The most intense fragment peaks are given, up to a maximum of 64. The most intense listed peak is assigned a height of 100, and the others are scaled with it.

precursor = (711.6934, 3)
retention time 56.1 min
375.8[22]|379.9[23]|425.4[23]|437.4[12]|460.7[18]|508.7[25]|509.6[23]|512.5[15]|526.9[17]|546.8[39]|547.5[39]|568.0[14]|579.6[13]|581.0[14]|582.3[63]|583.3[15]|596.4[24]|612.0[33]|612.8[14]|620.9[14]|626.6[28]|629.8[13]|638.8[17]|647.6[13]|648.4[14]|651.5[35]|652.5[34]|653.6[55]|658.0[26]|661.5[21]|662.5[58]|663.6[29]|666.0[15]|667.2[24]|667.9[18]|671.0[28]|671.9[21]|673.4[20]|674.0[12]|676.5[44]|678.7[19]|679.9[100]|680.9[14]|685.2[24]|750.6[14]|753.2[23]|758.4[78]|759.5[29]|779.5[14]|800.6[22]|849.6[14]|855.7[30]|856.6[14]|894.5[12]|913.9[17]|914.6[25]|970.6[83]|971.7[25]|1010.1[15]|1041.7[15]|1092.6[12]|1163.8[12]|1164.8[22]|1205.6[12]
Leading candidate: DRIEHVVAGDAPDPGATVTGR
Estimated confidence: 99%
Not ruled out: nothing close
Error: -1.3 ppm | Cleavages seen: 8 of 20 | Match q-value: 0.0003
Labelled peaks:
375.8[22] b6^2|379.9[23] y8^2|425.4[23] b7^2|437.4[12] y9^2|460.7[18] ?|508.7[25] ?|509.6[23] ?|512.5[15] ?|526.9[17] ?|546.8[39] b10^2|547.5[39] ?|568.0[14] ?|579.6[13] ?|581.0[14] ?|582.3[63] b11^2|583.3[15] ?|596.4[24] ?|612.0[33] ?|612.8[14] ?|620.9[14] ?|626.6[28] ?|629.8[13] ?|638.8[17] ?|647.6[13] ?|648.4[14] ?|651.5[35] b5|652.5[34] ?|653.6[55] ?|658.0[26] ?|661.5[21] y7|662.5[58] ?|663.6[29] ?|666.0[15] ?|667.2[24] ?|667.9[18] ?|671.0[28] ?|671.9[21] ?|673.4[20] ?|674.0[12] ?|676.5[44] ?|678.7[19] ?|679.9[100] ?|680.9[14] ?|685.2[24] ?|750.6[14] ?|753.2[23] ?|758.4[78] y8|759.5[29] y8 13C|779.5[14] ?|800.6[22] ?|849.6[14] b7|855.7[30] ?|856.6[14] ?|894.5[12] ?|913.9[17] ?|914.6[25] ?|970.6[83] y10|971.7[25] y10 13C|1010.1[15] ?|1041.7[15] y11|1092.6[12] b10|1163.8[12] b11|1164.8[22] ?|1205.6[12] ?

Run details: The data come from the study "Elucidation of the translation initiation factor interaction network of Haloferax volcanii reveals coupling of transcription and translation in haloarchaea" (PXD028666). The sample under study is from Haloferax volcanii. Sample details: material: cytoplasmic extract, nickel affinity eluate; extract: His6-tag co-affinity isolation, tryptic digest. The peptides come from proteins digested with trypsin. Fragmentation: CID; instrument: LTQ Orbitrap Velos. MS2 resolution: low (0.5 m/z tolerance).